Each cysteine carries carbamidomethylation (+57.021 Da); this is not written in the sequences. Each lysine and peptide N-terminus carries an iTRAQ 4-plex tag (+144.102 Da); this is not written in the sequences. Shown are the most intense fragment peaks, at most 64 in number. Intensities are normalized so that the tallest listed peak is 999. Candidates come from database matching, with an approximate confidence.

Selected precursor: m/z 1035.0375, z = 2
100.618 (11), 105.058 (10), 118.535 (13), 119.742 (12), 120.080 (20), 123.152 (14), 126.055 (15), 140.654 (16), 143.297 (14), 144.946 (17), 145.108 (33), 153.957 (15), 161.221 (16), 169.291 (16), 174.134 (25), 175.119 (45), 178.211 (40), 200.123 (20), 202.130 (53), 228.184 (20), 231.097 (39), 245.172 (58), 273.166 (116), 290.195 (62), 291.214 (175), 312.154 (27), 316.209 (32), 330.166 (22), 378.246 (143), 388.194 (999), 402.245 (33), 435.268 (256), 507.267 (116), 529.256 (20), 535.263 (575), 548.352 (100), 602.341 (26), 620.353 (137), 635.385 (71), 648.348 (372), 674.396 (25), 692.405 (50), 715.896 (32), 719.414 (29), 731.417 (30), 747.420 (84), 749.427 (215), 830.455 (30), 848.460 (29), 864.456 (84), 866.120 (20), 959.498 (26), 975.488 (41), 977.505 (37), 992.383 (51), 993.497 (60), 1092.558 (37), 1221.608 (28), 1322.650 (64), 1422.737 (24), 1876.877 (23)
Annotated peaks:
m/z 291.214: y1
m/z 378.246: y2
m/z 435.268: y3
m/z 548.352: y4
m/z 635.385: y5
m/z 692.405: y6
m/z 749.427: y7
m/z 864.456: y8
m/z 993.497: y9
m/z 1092.558: y10
m/z 1221.608: y11
m/z 1322.650: y12
m/z 202.130: b1
m/z 273.166: b2
m/z 388.194: b3
m/z 535.263: b4
m/z 648.348: b5
m/z 747.420: b6
m/z 848.460: b7
m/z 977.505: b8
m/z 674.396: y6-H2O
m/z 731.417: y7-H2O
m/z 975.488: y9-H2O
m/z 830.455: b7-H2O
m/z 959.498: b8-H2O
m/z 174.134: a1
m/z 245.172: a2
m/z 507.267: a4
m/z 620.353: a5
m/z 231.097: internal TE
m/z 312.154: internal VTE-H2O
m/z 330.166: internal VTE
m/z 120.080: imm(F)
m/z 145.108: cleaved tag
Assignment: GADFLVTEVEN[Deamidated]GGSLGSK
Estimated confidence: 99%
Elemental formula: C84[13C]6H145N21[15N]2O32 | Monoisotopic mass: 2068.0568 Da | Intensity explained: 87% | Bonds covered: 17 of 17 | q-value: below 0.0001 | Taxon: Mus musculus | Observed mass: 2068.060 Da | Order not fixed by the main ion series: none

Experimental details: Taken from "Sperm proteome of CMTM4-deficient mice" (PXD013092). The sample comes from Mus musculus. Digested with trypsin. Tandem mass spectra were obtained on Q Exactive.